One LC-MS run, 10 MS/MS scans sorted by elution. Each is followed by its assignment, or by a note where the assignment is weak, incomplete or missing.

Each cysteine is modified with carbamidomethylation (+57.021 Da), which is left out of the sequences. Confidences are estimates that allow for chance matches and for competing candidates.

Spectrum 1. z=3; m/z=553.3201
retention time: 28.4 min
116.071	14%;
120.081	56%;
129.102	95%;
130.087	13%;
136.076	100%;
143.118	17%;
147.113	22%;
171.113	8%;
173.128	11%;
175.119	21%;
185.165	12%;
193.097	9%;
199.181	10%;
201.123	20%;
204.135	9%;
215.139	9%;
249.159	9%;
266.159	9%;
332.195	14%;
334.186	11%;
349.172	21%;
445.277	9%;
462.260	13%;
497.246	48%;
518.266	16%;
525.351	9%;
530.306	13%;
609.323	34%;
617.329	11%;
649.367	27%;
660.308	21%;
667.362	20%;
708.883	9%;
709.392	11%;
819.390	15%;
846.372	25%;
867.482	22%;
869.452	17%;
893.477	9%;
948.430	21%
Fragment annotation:
mz,ion
175.119,y1 +R
530.306,y4 +QLN
667.362,y5 +H
334.186,y5^2+
867.482,y7 +SL
266.159,b2 +HK
Call: HKLLDALSLHQLNR
How sure: very likely, 90%
Modifications: none
Calculated mass: 1656.9424 Da
Error: -2.4 ppm
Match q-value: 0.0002
Observed mass: 1656.938 Da
Order not fixed by the main ion series: H1-K2, L3-L7, S8-L9, Q11-N13

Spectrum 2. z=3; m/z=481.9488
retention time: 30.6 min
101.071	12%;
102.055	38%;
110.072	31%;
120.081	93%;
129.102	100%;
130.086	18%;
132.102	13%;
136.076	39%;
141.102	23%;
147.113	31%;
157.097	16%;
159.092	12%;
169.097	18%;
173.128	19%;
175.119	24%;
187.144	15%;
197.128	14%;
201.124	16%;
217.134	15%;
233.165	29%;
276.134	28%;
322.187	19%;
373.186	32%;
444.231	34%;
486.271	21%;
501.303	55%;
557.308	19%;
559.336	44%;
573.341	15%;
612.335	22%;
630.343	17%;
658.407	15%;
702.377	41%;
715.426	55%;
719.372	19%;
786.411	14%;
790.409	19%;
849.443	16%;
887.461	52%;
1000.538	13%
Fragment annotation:
mz,ion
147.113,y1 +K
501.303,y5
630.343,y6 +E
559.336,b5
658.407,b6 +V
715.426,b7 +G
129.102,y1-18
130.086,y1-17
612.335,y6-18
120.081,b2-17^2+
102.055,imm(E)
Call: VRVFGVGVEPSGLK
How sure: very likely, 90%
Modifications: none
Calculated mass: 1442.8245 Da
Error: +0.0 ppm
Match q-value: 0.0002
Observed mass: 1442.825 Da
Order not fixed by the main ion series: V1-G5, P10-L13
Probably mixed in: APFQLPAEEWKK, charge 3, m/z 481.93; its peaks: b2 169.097, b5 557.308, y5 719.372, y6 790.409, y7 887.461

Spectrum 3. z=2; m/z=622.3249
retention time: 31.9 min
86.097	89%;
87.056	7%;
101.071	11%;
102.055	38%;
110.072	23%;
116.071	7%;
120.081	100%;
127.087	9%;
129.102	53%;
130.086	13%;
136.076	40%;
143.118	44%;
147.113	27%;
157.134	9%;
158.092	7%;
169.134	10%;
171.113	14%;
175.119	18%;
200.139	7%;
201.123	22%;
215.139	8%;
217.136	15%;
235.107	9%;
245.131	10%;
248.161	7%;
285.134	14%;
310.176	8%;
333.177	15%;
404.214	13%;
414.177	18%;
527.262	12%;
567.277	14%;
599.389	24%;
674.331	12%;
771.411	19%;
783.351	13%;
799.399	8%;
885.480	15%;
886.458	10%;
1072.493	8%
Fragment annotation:
mz,ion
175.119,y1 +R
599.389,y5
885.480,y8 +GND
158.092,y1-17
87.056,a1
86.097,imm(L/I)
120.081,imm(F)
Call: NPFGNDPITLR
How sure: likely, 80%
Observed mass: 1242.635 Da
Probably mixed in: FHEIFFEESEYAGEK, charge 3, m/z 621.28; its peaks: y1 147.113, b2 285.134, y3 333.177, y4 404.214, b3 414.177, b4 527.262, y5 567.277, b5 674.331, y7 783.351

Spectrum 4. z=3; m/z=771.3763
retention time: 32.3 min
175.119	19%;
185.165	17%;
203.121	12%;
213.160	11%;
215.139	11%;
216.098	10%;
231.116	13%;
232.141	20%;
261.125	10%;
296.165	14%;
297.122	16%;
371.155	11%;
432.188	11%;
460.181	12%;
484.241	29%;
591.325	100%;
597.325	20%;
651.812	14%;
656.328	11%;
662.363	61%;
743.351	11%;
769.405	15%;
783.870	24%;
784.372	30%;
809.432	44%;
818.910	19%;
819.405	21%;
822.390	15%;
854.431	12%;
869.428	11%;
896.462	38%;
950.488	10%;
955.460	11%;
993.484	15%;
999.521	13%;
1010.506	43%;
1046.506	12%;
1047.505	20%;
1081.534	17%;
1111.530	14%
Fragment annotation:
mz,ion
175.119,y1 +R
232.141,y2 +G
591.325,y5 +PYV
296.165,y5^2+
662.363,y6 +A
809.432,y7 +F
896.462,y8 +S
1010.506,y9 +N
1081.534,y10 +A
484.241,b5
597.325,b6 +I
769.405,b8 +TA
993.484,y9-17
215.139,int IT
261.125,int PY
371.155,int PDSA
Call: IPDSAITASSSSNANSFAPYVGR
How sure: near certain, 99%
Modifications: none
Calculated mass: 2311.1081 Da
Error: -0.4 ppm
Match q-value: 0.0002
Observed mass: 2311.107 Da
Order not fixed by the main ion series: I1-A5, T7-A8, S9-N13, P19-V21

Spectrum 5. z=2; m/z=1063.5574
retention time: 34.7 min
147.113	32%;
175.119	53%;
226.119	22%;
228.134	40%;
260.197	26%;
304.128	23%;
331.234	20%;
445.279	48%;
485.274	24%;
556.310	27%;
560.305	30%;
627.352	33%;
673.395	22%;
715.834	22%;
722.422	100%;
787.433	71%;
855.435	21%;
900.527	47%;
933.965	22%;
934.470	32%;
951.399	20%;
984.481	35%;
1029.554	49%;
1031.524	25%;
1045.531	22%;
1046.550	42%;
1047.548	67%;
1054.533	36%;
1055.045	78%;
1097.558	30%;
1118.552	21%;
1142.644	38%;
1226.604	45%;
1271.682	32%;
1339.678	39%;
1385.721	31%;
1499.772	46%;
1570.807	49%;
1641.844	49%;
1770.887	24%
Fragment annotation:
mz,ion
147.113,y1 +K
260.197,y2 +L
331.234,y3 +A
445.279,y4 +N
560.305,y5 +D
673.395,y6 +L
787.433,y7 +N
900.527,y8 +I
1029.554,y9 +E
1142.644,y10 +L
1271.682,y11 +E
1385.721,y12 +N
1499.772,y13 +N
1570.807,y14 +A
1641.844,y15 +A
1770.887,y16 +E
485.274,b4
556.310,b5 +A
627.352,b6 +A
855.435,b8 +NN
984.481,b9 +E
1097.558,b10 +L
1226.604,b11 +E
1339.678,b12 +I
933.965,b17^2+
226.119,b2-17
1055.045,precursor-17^2+
228.134,int NL
934.470,b17^2+ iso1
Call: KNLEAANNELEINLDNALK
How sure: near certain, 99%
Modifications: none
Calculated mass: 2125.1015 Da
Error: -0.6 ppm
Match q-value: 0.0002
Observed mass: 2125.100 Da
Order not fixed by the main ion series: K1-L3

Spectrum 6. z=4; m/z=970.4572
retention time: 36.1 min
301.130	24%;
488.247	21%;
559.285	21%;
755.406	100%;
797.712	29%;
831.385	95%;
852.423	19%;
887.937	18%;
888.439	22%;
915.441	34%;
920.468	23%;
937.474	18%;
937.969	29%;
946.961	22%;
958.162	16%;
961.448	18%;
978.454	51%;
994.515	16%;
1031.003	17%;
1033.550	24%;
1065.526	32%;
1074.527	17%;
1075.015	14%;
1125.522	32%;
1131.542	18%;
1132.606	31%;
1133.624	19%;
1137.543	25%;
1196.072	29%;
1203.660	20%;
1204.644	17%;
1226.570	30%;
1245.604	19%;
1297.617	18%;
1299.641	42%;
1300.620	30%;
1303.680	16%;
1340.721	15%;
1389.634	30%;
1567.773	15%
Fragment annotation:
mz,ion
831.385,y8
978.454,y9 +F
1125.522,y10 +F
1226.570,y11 +T
1389.634,y12 +Y
946.961,b18^2+
1031.003,b20^2+ +PA
1074.527,b21^2+ +S
1131.542,b22^2+ +N
1196.072,b23^2+ +E
797.712,b23^3+
1245.604,b24^2+ +V
1065.526,b21-18^2+
Call: VNLEEGKDAGQPVHSFPSPASNEVYTFFPAQDADSK
How sure: very likely, 90%
Modifications: none
Calculated mass: 3877.8071 Da
Error: -1.9 ppm
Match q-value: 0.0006
Observed mass: 3877.800 Da
Order not fixed by the main ion series: V1-S18, P19-A20, P29-K36

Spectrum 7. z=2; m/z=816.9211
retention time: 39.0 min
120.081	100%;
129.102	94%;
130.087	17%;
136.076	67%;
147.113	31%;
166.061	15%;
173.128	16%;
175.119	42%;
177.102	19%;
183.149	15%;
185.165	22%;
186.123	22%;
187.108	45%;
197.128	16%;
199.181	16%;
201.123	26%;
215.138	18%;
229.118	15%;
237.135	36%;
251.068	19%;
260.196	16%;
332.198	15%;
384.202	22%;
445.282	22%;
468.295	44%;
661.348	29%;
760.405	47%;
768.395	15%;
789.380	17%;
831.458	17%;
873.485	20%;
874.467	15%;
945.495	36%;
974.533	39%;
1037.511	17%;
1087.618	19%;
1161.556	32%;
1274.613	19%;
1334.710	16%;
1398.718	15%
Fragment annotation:
mz,ion
175.119,y1 +R
468.295,y4 +PPV
760.405,y6 +YE
873.485,y7 +I
974.533,y8 +T
1087.618,y9 +L
136.076,imm(Y)
Call: LADDMLTIYEPPVR
How sure: very likely, 90%
Modifications: none
Calculated mass: 1631.8229 Da
Error: +2.9 ppm
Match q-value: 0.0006
Observed mass: 1631.828 Da
Order not fixed by the main ion series: L1-M5, Y9-E10, P11-V13
Probably mixed in: NVM[+15.9949]DDVNAVLNQMR, charge 2, m/z 817.88; its peaks: y5 661.348, y7 831.458, y8 945.495, y11 1274.613

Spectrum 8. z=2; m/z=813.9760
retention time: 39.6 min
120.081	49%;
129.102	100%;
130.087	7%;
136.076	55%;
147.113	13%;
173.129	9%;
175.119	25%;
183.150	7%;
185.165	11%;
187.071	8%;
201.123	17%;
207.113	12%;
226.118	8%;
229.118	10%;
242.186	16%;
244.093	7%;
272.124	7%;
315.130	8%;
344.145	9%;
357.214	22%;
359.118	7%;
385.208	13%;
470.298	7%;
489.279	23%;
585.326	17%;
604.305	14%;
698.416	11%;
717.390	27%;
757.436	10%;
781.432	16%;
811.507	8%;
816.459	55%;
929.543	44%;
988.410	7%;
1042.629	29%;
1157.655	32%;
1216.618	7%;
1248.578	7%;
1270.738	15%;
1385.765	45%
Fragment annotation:
mz,ion
175.119,y1 +R
489.279,y4 +NSL
604.305,y5 +D
717.390,y6 +L
816.459,y7 +V
929.543,y8 +I
1042.629,y9 +L
1157.655,y10 +D
1270.738,y11 +L
1385.765,y12 +D
757.436,y13^2+ +K
242.186,b2 +LK
357.214,b3 +D
470.298,b4 +L
585.326,b5 +D
698.416,b6 +L
173.129,int SL-28
201.123,int SL
229.118,int DL
344.145,int DLD
Call: LKDLDLIVLDNSLR
How sure: near certain, 99%
Modifications: none
Calculated mass: 1625.9352 Da
Error: +1.4 ppm
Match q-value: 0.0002
Observed mass: 1625.937 Da
Order not fixed by the main ion series: N11-L13

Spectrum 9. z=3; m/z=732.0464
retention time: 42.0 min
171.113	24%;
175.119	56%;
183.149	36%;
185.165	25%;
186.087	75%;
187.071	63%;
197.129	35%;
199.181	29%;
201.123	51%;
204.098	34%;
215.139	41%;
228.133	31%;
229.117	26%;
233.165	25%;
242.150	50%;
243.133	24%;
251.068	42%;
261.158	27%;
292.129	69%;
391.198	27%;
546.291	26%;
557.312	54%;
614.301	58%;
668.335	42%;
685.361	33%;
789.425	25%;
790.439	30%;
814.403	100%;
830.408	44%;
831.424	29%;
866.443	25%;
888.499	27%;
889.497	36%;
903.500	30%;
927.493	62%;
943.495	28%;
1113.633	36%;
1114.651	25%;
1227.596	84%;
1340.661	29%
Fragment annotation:
mz,ion
204.098,y2 +QG
685.361,b8
814.403,b9 +E
927.493,b10 +I
1227.596,b13 +NAD
614.301,b13^2+
186.087,y2-18
187.071,y2-17
668.335,b8-17
866.443,b17-18^2+
228.133,int VGA
391.198,int VYQ
Call: KTGNGVGAEINADIFVYQLQG
How sure: very likely, 90%
Modifications: none
Calculated mass: 2193.1066 Da
Error: +4.9 ppm
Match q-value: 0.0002
Observed mass: 2193.117 Da
Order not fixed by the main ion series: K1-A8, N11-D13, I14-L19, Q20-G21

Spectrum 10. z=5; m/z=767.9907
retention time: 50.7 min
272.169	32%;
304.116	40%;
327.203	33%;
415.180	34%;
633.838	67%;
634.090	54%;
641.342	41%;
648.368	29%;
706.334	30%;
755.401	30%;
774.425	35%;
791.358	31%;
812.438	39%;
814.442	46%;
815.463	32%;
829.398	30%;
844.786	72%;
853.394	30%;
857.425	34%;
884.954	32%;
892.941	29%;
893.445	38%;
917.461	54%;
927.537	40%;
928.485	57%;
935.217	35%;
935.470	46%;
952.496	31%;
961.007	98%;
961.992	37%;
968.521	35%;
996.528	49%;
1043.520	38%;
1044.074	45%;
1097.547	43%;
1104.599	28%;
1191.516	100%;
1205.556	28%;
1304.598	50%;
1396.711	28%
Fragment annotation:
mz,ion
968.521,y8
1097.547,y9 +E
641.342,y11^2+ +AL
1396.711,y12 +D
755.401,y13^2+ +L
961.007,y17^2+
996.528,y18^2+ +A
812.438,y22^3+
844.786,y23^3+ +P
415.180,b4
1191.516,b11
1304.598,b12 +I
952.496,y17-17^2+
Call: VAEDVGFDKDDIPDLSKAPNSLLDALENHLQSLEK
How sure: very likely, 90%
Modifications: none
Calculated mass: 3834.9163 Da
Error: +0.2 ppm
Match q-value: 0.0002
Observed mass: 3834.917 Da
Order not fixed by the main ion series: V1-D4, V5-D11, D14-K17, P19-L22, A25-L26, N28-K35

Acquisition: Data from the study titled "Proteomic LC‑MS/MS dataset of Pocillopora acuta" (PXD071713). Organism(s): Pocillopora acuta. Experimental condition: material: whole larvae (pool of 10); time: planula larva. The digest was prepared with trypsin. Spectra from Q Exactive HF, fragmentation method HCD.